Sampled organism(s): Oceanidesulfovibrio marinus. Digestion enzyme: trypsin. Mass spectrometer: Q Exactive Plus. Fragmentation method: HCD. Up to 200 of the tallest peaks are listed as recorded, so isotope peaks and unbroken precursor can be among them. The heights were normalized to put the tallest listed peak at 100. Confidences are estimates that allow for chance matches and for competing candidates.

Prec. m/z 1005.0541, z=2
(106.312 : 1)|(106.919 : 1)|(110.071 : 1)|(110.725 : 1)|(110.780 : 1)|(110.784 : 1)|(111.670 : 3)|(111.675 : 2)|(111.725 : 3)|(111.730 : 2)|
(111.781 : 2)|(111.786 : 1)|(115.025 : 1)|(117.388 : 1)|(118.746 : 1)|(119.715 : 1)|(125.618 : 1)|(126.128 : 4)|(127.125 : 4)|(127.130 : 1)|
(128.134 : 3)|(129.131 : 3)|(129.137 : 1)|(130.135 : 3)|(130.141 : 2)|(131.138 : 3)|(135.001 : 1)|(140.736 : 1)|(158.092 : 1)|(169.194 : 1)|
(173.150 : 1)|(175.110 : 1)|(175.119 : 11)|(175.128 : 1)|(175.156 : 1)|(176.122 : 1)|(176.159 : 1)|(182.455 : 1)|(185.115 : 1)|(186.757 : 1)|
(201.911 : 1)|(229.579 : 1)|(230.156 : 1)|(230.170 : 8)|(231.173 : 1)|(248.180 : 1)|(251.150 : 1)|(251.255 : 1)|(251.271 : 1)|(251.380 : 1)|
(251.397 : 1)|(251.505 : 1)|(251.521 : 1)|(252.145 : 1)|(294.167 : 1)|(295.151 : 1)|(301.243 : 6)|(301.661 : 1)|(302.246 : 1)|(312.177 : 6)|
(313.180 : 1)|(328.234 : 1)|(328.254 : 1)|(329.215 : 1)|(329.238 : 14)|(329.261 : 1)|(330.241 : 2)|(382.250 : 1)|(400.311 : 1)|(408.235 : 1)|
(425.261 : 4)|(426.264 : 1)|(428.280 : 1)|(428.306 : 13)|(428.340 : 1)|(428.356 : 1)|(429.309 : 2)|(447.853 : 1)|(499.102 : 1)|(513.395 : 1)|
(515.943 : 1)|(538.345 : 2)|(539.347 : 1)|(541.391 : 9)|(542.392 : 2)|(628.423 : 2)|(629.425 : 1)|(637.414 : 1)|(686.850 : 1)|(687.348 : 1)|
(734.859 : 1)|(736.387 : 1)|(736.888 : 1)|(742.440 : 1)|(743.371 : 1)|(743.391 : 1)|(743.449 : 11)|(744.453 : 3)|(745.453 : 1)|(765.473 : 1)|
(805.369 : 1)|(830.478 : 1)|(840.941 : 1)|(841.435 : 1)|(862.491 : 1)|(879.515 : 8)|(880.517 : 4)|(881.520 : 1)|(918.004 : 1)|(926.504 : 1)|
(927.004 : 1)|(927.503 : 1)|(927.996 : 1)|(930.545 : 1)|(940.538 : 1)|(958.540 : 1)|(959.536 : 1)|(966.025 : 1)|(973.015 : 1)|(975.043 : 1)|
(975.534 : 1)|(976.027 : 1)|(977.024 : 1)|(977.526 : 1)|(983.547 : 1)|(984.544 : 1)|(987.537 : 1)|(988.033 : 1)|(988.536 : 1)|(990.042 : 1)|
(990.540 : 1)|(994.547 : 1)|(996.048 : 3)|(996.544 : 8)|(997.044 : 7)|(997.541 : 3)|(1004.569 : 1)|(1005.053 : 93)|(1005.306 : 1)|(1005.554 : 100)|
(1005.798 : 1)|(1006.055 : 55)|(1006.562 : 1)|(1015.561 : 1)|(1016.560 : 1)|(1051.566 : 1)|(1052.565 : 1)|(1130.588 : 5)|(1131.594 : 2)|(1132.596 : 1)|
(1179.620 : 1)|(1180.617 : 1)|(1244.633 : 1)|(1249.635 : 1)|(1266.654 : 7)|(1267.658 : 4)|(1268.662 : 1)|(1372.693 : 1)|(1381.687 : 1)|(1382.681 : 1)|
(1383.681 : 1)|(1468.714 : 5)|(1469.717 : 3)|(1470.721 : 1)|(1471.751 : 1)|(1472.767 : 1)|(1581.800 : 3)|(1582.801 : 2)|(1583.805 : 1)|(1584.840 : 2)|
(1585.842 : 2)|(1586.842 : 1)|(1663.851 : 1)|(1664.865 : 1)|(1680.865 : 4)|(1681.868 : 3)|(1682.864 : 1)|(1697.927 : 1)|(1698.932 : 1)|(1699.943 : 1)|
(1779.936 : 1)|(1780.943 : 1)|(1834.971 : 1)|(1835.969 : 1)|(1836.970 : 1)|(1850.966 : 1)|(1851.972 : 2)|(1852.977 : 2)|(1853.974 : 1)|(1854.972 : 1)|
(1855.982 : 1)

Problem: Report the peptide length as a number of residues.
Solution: Residues: 16.

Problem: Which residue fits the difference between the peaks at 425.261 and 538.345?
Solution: Gap 113.084: leucine or isoleucine (L/I), residue mass 113.084.

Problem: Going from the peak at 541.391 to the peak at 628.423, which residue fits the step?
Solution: A gap of 87.032 fits serine (S), residue mass 87.032.

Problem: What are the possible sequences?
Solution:
1) [TMT6plex]-VVISDSQGDNQVIIHR [very high]

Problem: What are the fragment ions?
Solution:
m/z 110.071: imm H
m/z 126.128: reporter
m/z 127.125: reporter
m/z 127.130: reporter
m/z 128.134: reporter
m/z 129.131: reporter
m/z 129.137: reporter
m/z 130.135: reporter
m/z 130.141: reporter
m/z 131.138: reporter
m/z 158.092: y1-NH3
m/z 175.119: y1
m/z 176.122: y1 iso1
m/z 230.170: intact tag
m/z 231.173: intact tag iso1
m/z 251.150: internal-IH
m/z 294.167: y2-H2O
m/z 295.151: y2-NH3
m/z 301.243: a1
m/z 302.246: a1 iso1
m/z 312.177: y2
m/z 313.180: y2 iso1
m/z 329.238: b1
m/z 330.241: b1 iso1
m/z 400.311: a2
m/z 408.235: y3-NH3
m/z 425.261: y3
m/z 426.264: y3 iso1
m/z 428.306: b2
m/z 429.309: b2 iso1
m/z 513.395: a3
m/z 538.345: y4
m/z 539.347: y4 iso1
m/z 541.391: b3
m/z 542.392: b3 iso1
m/z 628.423: b4
m/z 629.425: b4 iso1
m/z 637.414: y5
m/z 734.859: y13^2
m/z 743.449: b5
m/z 744.453: b5 iso1
m/z 745.453: b5 iso2
m/z 765.473: y6
m/z 830.478: b6
m/z 840.941: y15^2
m/z 862.491: y7-NH3
m/z 879.515: y7
m/z 880.517: y7 iso1
m/z 881.520: y7 iso2
m/z 918.004: b15^2
m/z 930.545: a7
m/z 940.538: b7-H2O
m/z 958.540: b7
m/z 959.536: b7 iso1
m/z 994.547: y8
m/z 996.048: parent-H2O^2
m/z 996.544: parent-NH3^2
m/z 997.044: parent-NH3^2 iso1
m/z 997.541: parent-NH3^2 iso2
m/z 1005.053: parent^2
m/z 1005.554: parent^2 iso1
m/z 1006.055: parent^2 iso2
m/z 1006.562: parent^2 iso3
m/z 1015.561: b8
m/z 1016.560: b8 iso1
m/z 1051.566: y9
m/z 1052.565: y9 iso1
m/z 1130.588: b9
m/z 1131.594: b9 iso1
m/z 1132.596: b9 iso2
m/z 1179.620: y10
m/z 1180.617: y10 iso1
m/z 1244.633: b10
m/z 1249.635: y11-NH3
m/z 1266.654: y11
m/z 1267.658: y11 iso1
m/z 1268.662: y11 iso2
m/z 1372.693: b11
m/z 1381.687: y12
m/z 1382.681: y12 iso1
m/z 1383.681: y12 iso2
m/z 1468.714: y13
m/z 1469.717: y13 iso1
m/z 1470.721: y13 iso2
m/z 1471.751: b12
m/z 1581.800: y14
m/z 1582.801: y14 iso1
m/z 1583.805: y14 iso2
m/z 1584.840: b13
m/z 1585.842: b13 iso1
m/z 1586.842: b13 iso2
m/z 1663.851: y15-NH3
m/z 1664.865: y15-NH3 iso1
m/z 1680.865: y15
m/z 1681.868: y15 iso1
m/z 1682.864: y15 iso2
m/z 1697.927: b14
m/z 1698.932: b14 iso1
m/z 1699.943: b14 iso2
m/z 1834.971: b15
m/z 1835.969: b15 iso1
m/z 1836.970: b15 iso2

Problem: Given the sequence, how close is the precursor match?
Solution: Computed m/z 1005.0525, giving +1.6 ppm error.

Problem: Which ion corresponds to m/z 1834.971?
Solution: The peak at m/z 1834.971 comes from b15, that is, the first 15 residues (VVISDSQGDNQVIIH), charge 1+.